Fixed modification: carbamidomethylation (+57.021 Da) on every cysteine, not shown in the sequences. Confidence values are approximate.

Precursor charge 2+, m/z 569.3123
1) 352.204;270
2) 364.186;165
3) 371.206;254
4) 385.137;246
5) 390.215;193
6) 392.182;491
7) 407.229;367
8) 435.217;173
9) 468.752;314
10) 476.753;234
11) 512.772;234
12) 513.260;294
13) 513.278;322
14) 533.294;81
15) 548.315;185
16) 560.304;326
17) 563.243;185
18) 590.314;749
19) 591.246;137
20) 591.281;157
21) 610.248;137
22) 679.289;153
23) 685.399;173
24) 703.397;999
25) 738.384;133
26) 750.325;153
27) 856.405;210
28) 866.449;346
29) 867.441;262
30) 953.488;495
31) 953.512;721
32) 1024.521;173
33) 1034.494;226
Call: LASYIDQ[Deamidated]AKK
Confidence in the match: likely, 80%
Also possible: none close
Neutral mass: 1136.610 Da
Annotated peaks: 703.397 -> y6+, 590.314 -> y5+, 953.488 -> y8+, 392.182 -> int. YID, 407.229 -> a4+, 866.449 -> y7+, 560.304 -> precursor-H2O++, 352.204 -> y6++, 512.772 -> y9++, 548.315 -> b5+, 435.217 -> b4+, 685.399 -> y6-H2O+, 1024.521 -> y9+, 364.186 -> int. SYI

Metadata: Biological source: Flavobacterium johnsoniae. The sample: medium: CYE medium. The peptides result from digestion with trypsin. Note that the instrument was timsTOF Pro.